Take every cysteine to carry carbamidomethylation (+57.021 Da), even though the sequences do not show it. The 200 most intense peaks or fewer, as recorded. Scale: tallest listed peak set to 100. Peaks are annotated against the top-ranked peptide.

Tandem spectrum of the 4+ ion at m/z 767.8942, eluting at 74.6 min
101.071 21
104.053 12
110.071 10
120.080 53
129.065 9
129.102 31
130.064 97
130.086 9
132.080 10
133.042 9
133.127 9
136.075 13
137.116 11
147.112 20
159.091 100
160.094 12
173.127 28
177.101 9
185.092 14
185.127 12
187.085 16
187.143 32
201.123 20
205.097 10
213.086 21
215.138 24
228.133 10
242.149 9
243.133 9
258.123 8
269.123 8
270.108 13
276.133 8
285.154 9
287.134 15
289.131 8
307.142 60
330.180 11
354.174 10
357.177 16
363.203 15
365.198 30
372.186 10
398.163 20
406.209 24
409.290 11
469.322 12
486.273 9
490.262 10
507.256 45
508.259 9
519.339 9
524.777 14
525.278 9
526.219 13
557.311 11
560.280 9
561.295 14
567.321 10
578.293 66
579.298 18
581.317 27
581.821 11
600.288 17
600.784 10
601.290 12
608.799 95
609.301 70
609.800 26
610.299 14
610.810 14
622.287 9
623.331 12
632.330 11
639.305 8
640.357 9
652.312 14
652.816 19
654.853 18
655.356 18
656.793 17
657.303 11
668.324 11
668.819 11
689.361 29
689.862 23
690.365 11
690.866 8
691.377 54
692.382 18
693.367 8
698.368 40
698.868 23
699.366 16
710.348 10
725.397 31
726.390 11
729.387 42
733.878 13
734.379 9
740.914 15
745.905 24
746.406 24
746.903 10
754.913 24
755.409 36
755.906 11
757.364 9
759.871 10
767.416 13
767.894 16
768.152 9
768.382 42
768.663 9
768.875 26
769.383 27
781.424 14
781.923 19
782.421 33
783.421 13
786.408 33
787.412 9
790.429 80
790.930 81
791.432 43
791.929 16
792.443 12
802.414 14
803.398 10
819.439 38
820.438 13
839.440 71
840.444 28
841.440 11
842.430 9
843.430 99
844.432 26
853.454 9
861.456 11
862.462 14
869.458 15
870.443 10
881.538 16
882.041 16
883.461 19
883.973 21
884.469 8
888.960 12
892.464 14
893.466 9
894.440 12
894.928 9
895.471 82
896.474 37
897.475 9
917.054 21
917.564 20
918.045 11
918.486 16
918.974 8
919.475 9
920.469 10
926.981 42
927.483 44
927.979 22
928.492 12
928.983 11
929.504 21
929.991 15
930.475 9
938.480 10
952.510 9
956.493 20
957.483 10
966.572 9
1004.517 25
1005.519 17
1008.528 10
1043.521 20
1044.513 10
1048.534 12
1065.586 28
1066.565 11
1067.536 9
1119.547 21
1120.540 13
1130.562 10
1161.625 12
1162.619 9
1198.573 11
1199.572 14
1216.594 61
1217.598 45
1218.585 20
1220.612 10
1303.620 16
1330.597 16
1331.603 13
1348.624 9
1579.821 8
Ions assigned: imm Q = 101.07, imm H = 110.07, imm F = 120.08, y1-H2O = 129.10, y1-NH3 = 130.09, imm C(cam) = 133.04, y1 = 147.11, imm W = 159.09, imm W iso1 = 160.09, int(SL-CO) = 173.13, int(SP) = 185.09, int(LA) = 185.13, int(SL) = 201.12, int(PD) = 213.09, int(LQ) = 242.15, int(AW) = 258.12, int(PDG) = 270.11, y2-H2O = 289.13, y2 = 307.14, int(DQI) = 357.18, int(PDGQ) = 398.16, y3 = 406.21, y4 = 507.26, y4 iso1 = 508.26, b9 2+ = 524.78, b9 2+ iso1 = 525.28, int(PDGQQ) = 526.22, y10 2+ = 560.28, y5 = 578.29, y5 iso1 = 579.30, b10 2+ = 581.32, b10 2+ iso1 = 581.82, y11-NH3 2+ = 600.29, y11-NH3 2+ iso1 = 600.78, y11-NH3 2+ iso2 = 601.29, y11 2+ = 608.80, y11 2+ iso1 = 609.30, y11 2+ iso2 = 609.80, y11 2+ iso3 = 610.30, int(PDGQQL) = 639.31, y12 2+ = 652.31, y12 2+ iso1 = 652.82, b11 2+ = 654.85, b11 2+ iso1 = 655.36, b12-H2O 2+ = 689.36, b12-H2O 2+ iso1 = 689.86, b12-H2O 2+ iso2 = 690.37, b12-H2O 2+ iso3 = 690.87, y6 = 691.38, y6 iso1 = 692.38, b12 2+ = 698.37, b12 2+ iso1 = 698.87, b12 2+ iso2 = 699.37, b13-H2O 2+ = 745.91, b13-NH3 2+ = 746.41, b13-NH3 2+ iso1 = 746.90, b13 2+ = 754.91, b13 2+ iso1 = 755.41, b13 2+ iso2 = 755.91, p 4+ = 767.89, p 4+ iso1 = 768.15, b14-H2O 2+ = 781.42, b14-NH3 2+ = 781.92, b14-NH3 2+ iso1 = 782.42, b14 2+ = 790.43, b14 2+ iso1 = 790.93, b14 2+ iso2 = 791.43, b14 2+ iso3 = 791.93, y7-NH3 = 802.41, y7 = 819.44, y7 iso1 = 820.44, b15 2+ = 883.46, b16 2+ = 926.98, b16 2+ iso1 = 927.48, b16 2+ iso2 = 927.98, y8-NH3 = 930.48, y9 = 1004.52, y9 iso1 = 1005.52, b9 = 1048.53, y10 = 1119.55, y10 iso1 = 1120.54, b10 = 1161.63, b10 iso1 = 1162.62, y11-H2O = 1198.57, y11-NH3 = 1199.57, y11 = 1216.59, y11 iso1 = 1217.60, y12 = 1303.62, y24-H2O 2+ = 1348.62
Potential peptides:
1. LKLQGHQDQIFSLAWSPDGQQLATVCK	almost certain, 99%
Modified residues: only the fixed ones
Molecular formula: C136H214N38O41S
Precursor mass error: -2.4 ppm
Intensity explained: 54%
Backbone bonds with an ion: 17 of 26
Protein match: Coronin-7 (CORO7, P57737)
Residues: 631-657
Organism: Homo sapiens
Residues the ladder does not order: L1-Q9, G19-Q20

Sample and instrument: Biological source: Homo sapiens. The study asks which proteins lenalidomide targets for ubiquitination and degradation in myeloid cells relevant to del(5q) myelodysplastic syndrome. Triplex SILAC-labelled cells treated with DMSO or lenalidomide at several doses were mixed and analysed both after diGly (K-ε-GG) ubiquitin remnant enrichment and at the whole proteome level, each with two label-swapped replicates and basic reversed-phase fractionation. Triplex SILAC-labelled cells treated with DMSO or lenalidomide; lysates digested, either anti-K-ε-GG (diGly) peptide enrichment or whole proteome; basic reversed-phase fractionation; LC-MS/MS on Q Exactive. Sample conditions: extract: whole proteome; method: triplex SILAC (light/medium/heavy), basic reversed-phase fractionation, Q Exactive; silac mix: light lenalidomide 1 uM, medium lenalidomide 10 uM, heavy DMSO; fraction: 23. Peptides were produced with trypsin as the protease. Fragmentation was carried out by HCD.